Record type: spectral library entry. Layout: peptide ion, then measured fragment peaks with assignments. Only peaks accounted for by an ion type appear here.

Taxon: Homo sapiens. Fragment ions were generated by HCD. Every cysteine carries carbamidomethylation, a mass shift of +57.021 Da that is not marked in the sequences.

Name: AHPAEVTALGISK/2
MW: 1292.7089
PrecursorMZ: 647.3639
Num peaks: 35
110.07 176 H immonium
129.10 40 y1-18
130.09 13 y1-17
141.10 42 PA-28 internal
143.12 17 LG-28 internal
147.11 23 y1
169.10 74 PA internal
171.11 35 LG internal
181.11 250 a2
209.10 999 b2
216.14 22 y2-18
234.15 79 y2
288.15 17 b3-18
298.14 115 PAE internal
306.16 21 b3
343.20 16 TALG internal
347.23 23 y3
397.21 100 PAEV internal
404.25 89 y4
498.26 23 PAEVT internal
517.34 80 y5
543.32 78 y11^2
569.30 65 PAEVTA internal
588.38 73 y6
602.84 22 y12-18^2
605.30 13 b6
689.42 110 y7
759.38 14 b8-18
777.39 18 b8
788.49 65 y8
917.54 81 y9
947.49 22 b10
988.57 78 y10
1067.62 40 y11-18
1085.63 696 y11
Reliability: 99%

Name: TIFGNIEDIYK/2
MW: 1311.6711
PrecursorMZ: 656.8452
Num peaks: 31
120.08 270 F immonium
129.10 121 y1-18
130.09 44 y1-17
136.08 51 Y immonium
147.11 53 y1
177.10 21 FG-28 internal
187.14 999 a2
200.14 26 NI-28 internal
205.10 36 FG internal
215.14 169 b2
228.14 16 NI internal
233.17 19 IF-28 internal
245.08 15 ED internal
261.16 15 IF internal
292.17 12 y2-18
310.18 93 y2
319.14 69 FGN internal
344.20 14 b3-18
358.16 38 IED internal
423.26 55 y3
472.21 15 NIED internal
538.29 82 y4
649.32 31 y5-18
667.33 109 y5
780.42 49 y6
877.44 19 y7-17
894.47 46 y7
934.45 28 y8-17
951.48 153 y8
1081.53 14 y9-17
1098.55 242 y9
Reliability: 99%

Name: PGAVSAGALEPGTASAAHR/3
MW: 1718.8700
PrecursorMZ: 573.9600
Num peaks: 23
110.07 150 H immonium
155.08 200 b2
175.12 142 y1
226.12 214 b3
238.12 65 PGT-18 internal
256.13 58 PGT internal
297.19 141 a4
325.19 177 b4
348.18 49 y7-18^2
425.22 350 y9-18^2
434.22 648 y9^2
489.74 55 y10-18^2
540.27 47 b7
541.28 348 y5
593.30 60 b8-18
611.31 408 b8
713.37 127 y7
724.40 143 b9
770.39 262 y8
849.43 139 y9-18
853.43 177 b10
867.44 999 y9
996.49 75 y10
Reliability: 90%

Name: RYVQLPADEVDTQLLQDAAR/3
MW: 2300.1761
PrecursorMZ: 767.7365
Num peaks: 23
101.07 103 Q immonium
102.06 104 E immonium
175.12 178 y1
245.08 143 DE internal
246.16 102 y2
284.12 191 PAD internal
317.19 123 y3
413.17 217 PADE internal
432.22 324 y4
547.30 142 b4
560.28 395 y5
627.26 122 PADEVD internal
660.39 999 b5
673.37 727 y6
786.45 502 y7
828.48 219 b7
914.51 206 y8
943.51 197 b8
1015.56 155 y9
1072.55 331 b9
1130.58 341 y10
1171.62 137 b10
1286.64 144 b11
Reliability: 99%

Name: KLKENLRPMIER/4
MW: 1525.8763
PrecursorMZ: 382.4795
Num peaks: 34
112.09 47 R-17 immonium
157.11 25 y1-18
158.09 59 y1-17
175.12 588 y1
201.11 25 PM-28 internal
225.16 92 b2-17
229.10 28 PM internal
242.19 139 b2
286.16 129 y2-18
287.14 55 y2-17
304.17 654 y2
323.18 49 y5^2
353.22 41 LKE-18 internal
353.26 27 b3-17
371.23 63 LKE internal
378.22 119 p-17^4
378.48 125 p-17^4+i
401.23 96 y6^2
417.25 494 y3
429.25 86 y10^3
433.27 47 b7-17^2
457.77 225 y7^2
466.94 123 y11^3
513.28 29 ENLR internal
514.79 257 y8^2
547.32 88 b9-17^2
548.29 117 y4
570.31 77 y9-18^2
579.32 999 y9^2
596.35 25 b5-17
627.34 25 y5-18
634.85 29 y10-17^2
643.36 341 y10^2
645.35 461 y5
Reliability: 99%